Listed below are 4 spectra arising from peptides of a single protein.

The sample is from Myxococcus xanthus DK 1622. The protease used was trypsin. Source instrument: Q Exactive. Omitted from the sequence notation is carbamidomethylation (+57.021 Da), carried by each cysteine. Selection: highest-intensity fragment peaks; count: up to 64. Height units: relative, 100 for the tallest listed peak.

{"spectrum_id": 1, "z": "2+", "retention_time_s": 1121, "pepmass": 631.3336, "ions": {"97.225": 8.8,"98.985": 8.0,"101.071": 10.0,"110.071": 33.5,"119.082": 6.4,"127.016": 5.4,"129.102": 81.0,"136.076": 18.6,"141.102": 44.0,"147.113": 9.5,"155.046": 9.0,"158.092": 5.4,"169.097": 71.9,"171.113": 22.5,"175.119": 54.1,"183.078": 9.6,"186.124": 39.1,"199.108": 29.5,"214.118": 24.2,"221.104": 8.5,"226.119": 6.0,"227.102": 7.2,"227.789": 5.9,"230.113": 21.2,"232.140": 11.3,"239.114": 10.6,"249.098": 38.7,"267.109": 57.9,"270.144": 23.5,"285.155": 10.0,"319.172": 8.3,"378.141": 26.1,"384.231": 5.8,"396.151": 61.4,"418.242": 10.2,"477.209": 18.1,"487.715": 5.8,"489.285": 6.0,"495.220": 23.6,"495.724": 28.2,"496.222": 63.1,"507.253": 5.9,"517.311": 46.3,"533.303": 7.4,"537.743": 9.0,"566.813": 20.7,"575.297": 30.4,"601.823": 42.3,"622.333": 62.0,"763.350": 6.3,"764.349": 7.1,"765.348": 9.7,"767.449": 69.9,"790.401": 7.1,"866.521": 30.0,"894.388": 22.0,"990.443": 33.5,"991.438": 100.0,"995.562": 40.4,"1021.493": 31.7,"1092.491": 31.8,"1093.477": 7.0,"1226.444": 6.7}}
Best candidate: EHEVHIVVSGR
Match probability: 0.99
Peak assignments:
110.071 immonium H
158.092 y1-NH3
175.119 y1
232.140 y2
239.114 a2
249.098 b2-H2O
267.109 b2
319.172 y3
378.141 b3-H2O
384.231 y7++
396.151 b3
418.242 y4
477.209 b4-H2O
489.285 y9-H2O++
495.220 b4
517.311 y5
566.813 y10++
622.333 parent-H2O++
767.449 y7
866.521 y8
995.562 y9

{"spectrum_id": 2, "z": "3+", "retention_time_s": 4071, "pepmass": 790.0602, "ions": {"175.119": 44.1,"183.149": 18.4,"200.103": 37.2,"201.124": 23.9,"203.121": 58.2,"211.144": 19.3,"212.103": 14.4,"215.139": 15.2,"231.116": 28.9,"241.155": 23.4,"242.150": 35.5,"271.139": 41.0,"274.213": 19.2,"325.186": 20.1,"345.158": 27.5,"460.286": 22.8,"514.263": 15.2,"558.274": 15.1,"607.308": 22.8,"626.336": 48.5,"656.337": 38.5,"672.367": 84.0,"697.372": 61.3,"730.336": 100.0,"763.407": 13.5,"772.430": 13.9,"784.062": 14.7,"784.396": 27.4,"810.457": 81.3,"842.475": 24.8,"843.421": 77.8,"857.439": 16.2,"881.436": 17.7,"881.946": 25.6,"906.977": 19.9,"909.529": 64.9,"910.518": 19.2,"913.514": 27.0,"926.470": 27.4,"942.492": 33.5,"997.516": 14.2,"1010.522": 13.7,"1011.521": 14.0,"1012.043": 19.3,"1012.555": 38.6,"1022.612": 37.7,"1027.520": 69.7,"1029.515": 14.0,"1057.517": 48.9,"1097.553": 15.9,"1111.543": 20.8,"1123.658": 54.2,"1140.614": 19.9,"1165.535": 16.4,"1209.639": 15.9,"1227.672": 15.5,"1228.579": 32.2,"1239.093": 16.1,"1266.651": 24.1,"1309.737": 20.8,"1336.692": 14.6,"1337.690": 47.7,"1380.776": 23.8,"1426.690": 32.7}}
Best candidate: RDITEDLVDGNLTYRPFSEK
Match probability: 0.90
Peak assignments:
514.263 y8++
607.308 y5
656.337 y11++
730.336 b6
763.407 y6
784.062 parent-H2O+++
784.396 parent-NH3+++
843.421 b7
881.436 b15++
881.946 b15++ isotope
926.470 y7
942.492 b8
1027.520 y8
1029.515 a9
1057.517 b9
1111.543 b19++
1140.614 y9
1228.579 b11
1426.690 y12

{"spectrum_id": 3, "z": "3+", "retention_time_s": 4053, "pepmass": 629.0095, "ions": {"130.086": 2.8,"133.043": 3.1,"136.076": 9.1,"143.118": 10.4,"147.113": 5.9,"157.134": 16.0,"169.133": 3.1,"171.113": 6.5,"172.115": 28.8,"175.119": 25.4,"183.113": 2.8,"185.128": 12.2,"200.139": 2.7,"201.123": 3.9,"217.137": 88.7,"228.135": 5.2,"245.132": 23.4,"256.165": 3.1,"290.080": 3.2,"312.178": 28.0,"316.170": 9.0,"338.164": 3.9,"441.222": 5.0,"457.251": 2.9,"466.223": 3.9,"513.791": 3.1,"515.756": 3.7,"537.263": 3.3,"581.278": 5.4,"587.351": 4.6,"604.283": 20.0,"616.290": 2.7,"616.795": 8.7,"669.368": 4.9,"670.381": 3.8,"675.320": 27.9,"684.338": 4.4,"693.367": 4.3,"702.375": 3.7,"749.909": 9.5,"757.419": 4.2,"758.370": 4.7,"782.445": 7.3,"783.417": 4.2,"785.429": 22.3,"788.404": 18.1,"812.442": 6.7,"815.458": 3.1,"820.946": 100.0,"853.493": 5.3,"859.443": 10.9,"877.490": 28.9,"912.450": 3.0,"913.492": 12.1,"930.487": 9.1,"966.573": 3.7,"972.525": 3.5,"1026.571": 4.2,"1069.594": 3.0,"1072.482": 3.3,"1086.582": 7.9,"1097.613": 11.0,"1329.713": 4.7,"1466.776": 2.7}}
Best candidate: MLAALREQLALAYEHR
Match probability: 0.99
Peak assignments:
136.076 immonium Y
157.134 int LA-CO
175.119 y1
185.128 int LA
217.137 a2
245.132 b2
256.165 int LAA
312.178 y2
316.170 b3
338.164 y5++
441.222 y3
457.251 b8++
513.791 b9++
604.283 y4
675.320 y5
693.367 y11++
749.909 y12++
785.429 b7
788.404 y6
820.946 y14++
859.443 y7
877.490 y15++
913.492 b8
972.525 y8
1026.571 b9
1097.613 b10
Probable second peptide in the scan: AVGVDLDGELLR, 2+, precursor 628.85. Ions: b2 171.113, b3 228.135, y5 587.351, y6 702.375, y7 815.458, y8 930.487, y10 1086.582

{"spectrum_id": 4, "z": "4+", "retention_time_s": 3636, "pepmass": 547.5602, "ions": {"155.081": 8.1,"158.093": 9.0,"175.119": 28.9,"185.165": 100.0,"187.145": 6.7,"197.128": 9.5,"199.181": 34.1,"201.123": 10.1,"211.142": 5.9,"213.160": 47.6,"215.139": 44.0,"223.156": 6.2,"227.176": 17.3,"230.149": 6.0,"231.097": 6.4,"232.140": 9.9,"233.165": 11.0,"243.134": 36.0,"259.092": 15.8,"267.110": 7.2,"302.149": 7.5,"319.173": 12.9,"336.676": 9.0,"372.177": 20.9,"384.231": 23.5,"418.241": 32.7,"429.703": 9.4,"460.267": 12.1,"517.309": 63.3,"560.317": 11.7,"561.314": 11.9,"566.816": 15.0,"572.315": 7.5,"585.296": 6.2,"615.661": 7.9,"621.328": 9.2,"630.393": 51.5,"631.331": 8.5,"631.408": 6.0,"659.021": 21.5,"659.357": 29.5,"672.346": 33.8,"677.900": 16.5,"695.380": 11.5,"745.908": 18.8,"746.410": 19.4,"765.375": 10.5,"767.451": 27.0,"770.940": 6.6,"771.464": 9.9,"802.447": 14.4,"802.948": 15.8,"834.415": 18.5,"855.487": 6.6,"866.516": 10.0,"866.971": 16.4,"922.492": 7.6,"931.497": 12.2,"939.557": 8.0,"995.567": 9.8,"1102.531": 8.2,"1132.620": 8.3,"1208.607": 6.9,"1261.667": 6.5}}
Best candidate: VLLEELTKEHEVHIVVSGR
Match probability: 0.99
Peak assignments:
158.093 y1-NH3
175.119 y1
185.165 a2
187.145 int LT-CO
197.128 int LT-H2O
199.181 int LL-CO
213.160 b2
215.139 int LT
227.176 int LL
230.149 int TK
231.097 int EE-CO
232.140 y2
243.134 int LE
259.092 int EE
267.110 int EH
302.149 y3-NH3
319.173 y3
372.177 int LEE
384.231 y7++
418.241 y4
517.309 y5
566.816 y10++
621.328 y16+++
630.393 y6
631.331 y11++
659.021 y17+++
659.357 y17+++ isotope
695.380 y12++
745.908 y13++
746.410 y13++ isotope
767.451 y7
802.447 y14++
802.948 y14++ isotope
866.516 y8
866.971 y15++
922.492 y16-H2O++
931.497 y16++
995.567 y9
1132.620 y10
1261.667 y11

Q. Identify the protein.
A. Teichoic acid biosynthesis protein (MXAN_1404, Q1DCG2).

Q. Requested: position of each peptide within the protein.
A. VLLEELTKEHEVHIVVSGR (20-38), EHEVHIVVSGR (28-38), RDITEDLVDGNLTYRPFSEK (230-249), MLAALREQLALAYEHR (340-355).

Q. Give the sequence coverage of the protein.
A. The covered part amounts to 55 of 365 residues (15%).